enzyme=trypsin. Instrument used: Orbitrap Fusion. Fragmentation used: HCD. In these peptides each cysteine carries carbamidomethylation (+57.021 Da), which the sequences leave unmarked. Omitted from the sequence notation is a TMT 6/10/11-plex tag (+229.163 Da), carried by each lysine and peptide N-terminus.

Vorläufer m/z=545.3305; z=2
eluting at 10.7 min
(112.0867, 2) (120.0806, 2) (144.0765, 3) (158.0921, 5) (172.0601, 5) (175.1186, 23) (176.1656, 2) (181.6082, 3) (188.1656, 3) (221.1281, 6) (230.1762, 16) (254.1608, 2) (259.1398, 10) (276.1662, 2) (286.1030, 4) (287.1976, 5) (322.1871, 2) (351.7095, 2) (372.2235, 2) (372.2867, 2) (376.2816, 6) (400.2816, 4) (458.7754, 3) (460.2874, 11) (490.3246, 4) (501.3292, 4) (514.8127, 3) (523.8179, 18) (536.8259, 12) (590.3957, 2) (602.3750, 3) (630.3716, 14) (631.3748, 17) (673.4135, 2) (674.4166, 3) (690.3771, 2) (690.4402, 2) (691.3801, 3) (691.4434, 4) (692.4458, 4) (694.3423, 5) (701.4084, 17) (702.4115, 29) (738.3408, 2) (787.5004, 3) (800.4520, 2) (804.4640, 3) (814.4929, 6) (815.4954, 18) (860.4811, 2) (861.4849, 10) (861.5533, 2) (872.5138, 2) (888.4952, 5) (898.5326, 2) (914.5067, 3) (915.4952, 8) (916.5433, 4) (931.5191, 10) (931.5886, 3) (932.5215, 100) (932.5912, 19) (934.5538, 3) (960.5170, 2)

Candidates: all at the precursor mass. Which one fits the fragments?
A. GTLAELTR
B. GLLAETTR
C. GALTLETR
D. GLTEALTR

GLTEALTR, listed as D.

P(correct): 99%
Fragment assignments: 112.0867 is Imm-R-NH3 | 158.0921 is y1-NH3 | 175.1186 is y1 | 259.1398 is y2-NH3 | 276.1662 is y2 | 287.1976 is b1 | 372.2235 is y3-NH3 | 372.2867 is a2 | 400.2816 is b2 | 460.2874 is y4 | 501.3292 is b3 | 536.8259 is parent-NH3++ | 602.3750 is a4 | 630.3716 is b4 | 673.4135 is a5 | 690.3771 is y6 | 701.4084 is b5 | 814.4929 is b6